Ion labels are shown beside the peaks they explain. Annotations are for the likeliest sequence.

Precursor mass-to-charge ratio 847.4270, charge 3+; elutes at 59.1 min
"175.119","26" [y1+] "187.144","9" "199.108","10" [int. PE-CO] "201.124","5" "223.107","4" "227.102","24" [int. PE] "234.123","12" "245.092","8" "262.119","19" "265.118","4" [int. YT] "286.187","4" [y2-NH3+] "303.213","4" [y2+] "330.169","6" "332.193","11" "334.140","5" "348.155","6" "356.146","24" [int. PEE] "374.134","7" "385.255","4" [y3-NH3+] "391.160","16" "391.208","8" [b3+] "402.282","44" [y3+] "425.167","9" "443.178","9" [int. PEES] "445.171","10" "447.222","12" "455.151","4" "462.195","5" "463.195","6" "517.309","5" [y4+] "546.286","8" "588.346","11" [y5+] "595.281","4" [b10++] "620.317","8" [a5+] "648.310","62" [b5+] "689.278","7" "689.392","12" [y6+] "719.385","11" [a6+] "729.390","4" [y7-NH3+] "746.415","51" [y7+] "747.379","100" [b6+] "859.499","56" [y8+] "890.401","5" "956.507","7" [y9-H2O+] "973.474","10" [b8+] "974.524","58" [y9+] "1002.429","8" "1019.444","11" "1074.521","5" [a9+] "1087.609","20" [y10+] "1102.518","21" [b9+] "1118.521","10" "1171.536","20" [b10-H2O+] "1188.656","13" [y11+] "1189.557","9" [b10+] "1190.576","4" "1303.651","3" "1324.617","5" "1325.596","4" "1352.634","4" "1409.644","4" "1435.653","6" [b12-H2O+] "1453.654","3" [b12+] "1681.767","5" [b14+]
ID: SFRQEVPEESYTIDLGTADVKR (99%)
Molecular formula: C110H174N30O39 | Calculated mass: 2539.2554 Da | Precursor error: +1.5 ppm | Share of listed intensity explained: 75% | Organism: Priestia megaterium

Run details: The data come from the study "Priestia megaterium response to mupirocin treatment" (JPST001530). Species of origin: Priestia megaterium NBRC 15308 = ATCC 14581. The sample: strain: NBRC 15308 (ATCC 14581). Cleavage enzyme: trypsin. Acquisition instrument: Q Exactive.